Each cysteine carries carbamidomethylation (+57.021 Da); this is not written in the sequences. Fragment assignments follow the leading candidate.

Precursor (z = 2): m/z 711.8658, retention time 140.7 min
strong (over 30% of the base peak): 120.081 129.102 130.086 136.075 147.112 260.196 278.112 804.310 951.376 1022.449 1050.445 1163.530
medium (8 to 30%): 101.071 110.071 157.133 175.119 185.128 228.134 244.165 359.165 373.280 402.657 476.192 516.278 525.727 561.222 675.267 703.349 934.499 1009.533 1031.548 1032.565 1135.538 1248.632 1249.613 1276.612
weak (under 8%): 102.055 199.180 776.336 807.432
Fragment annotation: 147.11 y1; 260.20 y2; 373.28 y3; 359.17 b3; 561.22 b5; 675.27 b6; 804.31 b7; 402.66 b7^2; 951.38 b8; 476.19 b8^2; 1050.45 b9; 525.73 b9^2; 1163.53 b10; 1276.61 b11; 129.10 y1-18; 130.09 y1-17; 1022.45 a9; 1135.54 a10; 703.35 prec-17^2; 102.06 E immonium; 120.08 F immonium
Call: RSDSDNEFVLLK (secure)
Matched intensity: 73%
Bonds covered: 8 of 11
Measured neutral mass: 1421.717 Da

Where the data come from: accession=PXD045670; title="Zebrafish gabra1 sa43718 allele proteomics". organism=Danio rerio. TCA precipitation, PreOmics iST tryptic digestion, C18 nanoLC (180 min gradient), Q Exactive Plus DDA top10 positive mode, label-free spectral counts. Experimental condition: material: whole brain homogenate. Peptides were generated by digestion with trypsin.